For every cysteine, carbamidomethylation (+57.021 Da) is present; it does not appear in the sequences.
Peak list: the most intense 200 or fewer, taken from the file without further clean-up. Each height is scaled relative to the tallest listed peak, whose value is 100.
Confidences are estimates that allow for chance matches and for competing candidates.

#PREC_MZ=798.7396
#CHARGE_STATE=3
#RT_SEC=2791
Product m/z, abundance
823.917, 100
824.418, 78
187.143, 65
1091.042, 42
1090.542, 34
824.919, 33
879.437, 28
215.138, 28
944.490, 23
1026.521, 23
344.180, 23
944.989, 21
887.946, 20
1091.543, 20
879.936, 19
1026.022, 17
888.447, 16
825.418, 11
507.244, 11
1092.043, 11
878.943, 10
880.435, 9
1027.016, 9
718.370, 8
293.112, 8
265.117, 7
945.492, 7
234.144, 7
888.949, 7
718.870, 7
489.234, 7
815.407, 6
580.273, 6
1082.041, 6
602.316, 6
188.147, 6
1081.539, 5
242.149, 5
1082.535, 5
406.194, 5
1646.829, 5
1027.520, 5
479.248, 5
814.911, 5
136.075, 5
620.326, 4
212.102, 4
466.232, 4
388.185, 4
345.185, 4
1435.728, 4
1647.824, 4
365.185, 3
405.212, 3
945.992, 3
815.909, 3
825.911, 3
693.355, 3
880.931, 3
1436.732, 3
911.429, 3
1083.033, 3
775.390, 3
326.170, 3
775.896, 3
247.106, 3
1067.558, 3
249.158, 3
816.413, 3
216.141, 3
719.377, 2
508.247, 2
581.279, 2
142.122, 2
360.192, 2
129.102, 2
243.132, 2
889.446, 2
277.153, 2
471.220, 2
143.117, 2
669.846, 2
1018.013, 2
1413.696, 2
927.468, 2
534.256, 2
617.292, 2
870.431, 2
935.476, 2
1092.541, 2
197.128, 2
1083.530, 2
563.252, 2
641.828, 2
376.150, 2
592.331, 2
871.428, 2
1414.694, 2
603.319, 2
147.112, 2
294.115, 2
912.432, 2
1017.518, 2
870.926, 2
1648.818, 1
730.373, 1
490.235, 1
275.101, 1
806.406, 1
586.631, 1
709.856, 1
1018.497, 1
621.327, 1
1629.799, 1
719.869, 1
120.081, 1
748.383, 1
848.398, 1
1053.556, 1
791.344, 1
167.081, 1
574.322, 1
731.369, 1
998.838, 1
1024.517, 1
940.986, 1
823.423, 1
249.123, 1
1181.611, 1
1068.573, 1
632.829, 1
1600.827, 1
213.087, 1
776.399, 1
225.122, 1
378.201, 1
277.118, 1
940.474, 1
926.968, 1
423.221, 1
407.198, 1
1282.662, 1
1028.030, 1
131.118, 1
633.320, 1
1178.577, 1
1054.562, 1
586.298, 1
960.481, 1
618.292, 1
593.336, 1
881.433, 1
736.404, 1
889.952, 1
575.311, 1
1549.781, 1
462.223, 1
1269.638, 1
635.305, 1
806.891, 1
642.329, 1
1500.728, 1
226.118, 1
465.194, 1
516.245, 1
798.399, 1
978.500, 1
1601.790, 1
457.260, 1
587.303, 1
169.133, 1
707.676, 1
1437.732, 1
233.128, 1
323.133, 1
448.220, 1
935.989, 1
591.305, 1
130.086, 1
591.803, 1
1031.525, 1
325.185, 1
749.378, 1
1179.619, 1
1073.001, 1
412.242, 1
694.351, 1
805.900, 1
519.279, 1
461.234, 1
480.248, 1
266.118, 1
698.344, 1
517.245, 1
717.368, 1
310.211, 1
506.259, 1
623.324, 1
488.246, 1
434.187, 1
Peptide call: TIEYLQPNPASRAKLSM[+15.9949]INTM (confidence 0.80); TIEYLQPNPASRAKLSMINTM[+15.9949] (confidence 0.10)
Positional isomers that this scan does not fully resolve.
Observed mass: 2393.197 Da
Marked peaks (first sequence): 1024.517 = y9, 669.846 = y12++, 1435.728 = y13, 718.370 = y13++, 1549.781 = y14, 775.390 = y14++, 1646.829 = y15, 823.917 = y15++, 887.946 = y16++, 944.490 = y17++, 1026.022 = y18++, 1090.542 = y19++, 215.138 = b2, 344.180 = b3, 507.244 = b4, 620.326 = b5, 748.383 = b6, 709.856 = y13-NH3++, 1629.799 = y15-NH3, 814.911 = y15-H2O++, 815.407 = y15-NH3++, 878.943 = y16-H2O++, 879.437 = y16-NH3++, 1081.539 = y19-H2O++, 197.128 = b2-H2O, 326.170 = b3-H2O, 489.234 = b4-H2O, 602.316 = b5-H2O, 730.373 = b6-H2O, 187.143 = a2, 479.248 = a4, 592.331 = a5, 212.102 = internal PN, 225.122 = internal IE-H2O, 226.118 = internal QP, 242.149 = internal LQ, 243.132 = internal IE, 249.158 = internal YL-CO, 265.117 = internal EY-CO, 275.101 = internal EY-H2O, 277.153 = internal YL, 293.112 = internal EY, 388.185 = internal IEY-H2O, 405.212 = internal YLQ, 406.194 = internal IEY, 519.279 = internal IEYL, 534.256 = internal EYLQ, 623.324 = internal PNPASR, 136.075 = immonium Y, 188.147 = a2 isotope, 216.141 = b2 isotope, 266.118 = internal EY-CO isotope, 294.115 = internal EY isotope, 345.185 = b3 isotope, 407.198 = internal IEY isotope, 480.248 = a4 isotope, 490.235 = b4-H2O isotope, 508.247 = b4 isotope, 593.336 = a5 isotope, 603.319 = b5-H2O isotope, 621.327 = b5 isotope, 718.870 = y13++ isotope, 719.377 = y13++ 2nd isotope, 775.896 = y14++ isotope, 776.399 = y14++ 2nd isotope, 815.909 = y15-NH3++ isotope, 816.413 = y15-NH3++ 2nd isotope, 824.418 = y15++ isotope, 824.919 = y15++ 2nd isotope, 825.418 = y15++ 3rd isotope, 879.936 = y16-NH3++ isotope, 880.435 = y16-NH3++ 2nd isotope, 880.931 = y16-NH3++ 3rd isotope, 888.447 = y16++ isotope, 888.949 = y16++ 2nd isotope, 889.446 = y16++ 3rd isotope, 944.989 = y17++ isotope, 945.492 = y17++ 2nd isotope, 945.992 = y17++ 3rd isotope, 1026.521 = y18++ isotope, 1027.016 = y18++ 2nd isotope, 1027.520 = y18++ 3rd isotope, 1082.041 = y19-H2O++ isotope, 1082.535 = y19-H2O++ 2nd isotope, 1083.033 = y19-H2O++ 3rd isotope, 1091.042 = y19++ isotope, 1091.543 = y19++ 2nd isotope, 1092.043 = y19++ 3rd isotope, 1436.732 = y13 isotope, 1437.732 = y13 2nd isotope, 1647.824 = y15 isotope, 1648.818 = y15 2nd isotope

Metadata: Sample from Homo sapiens. The spectra were recorded with HCD fragmentation.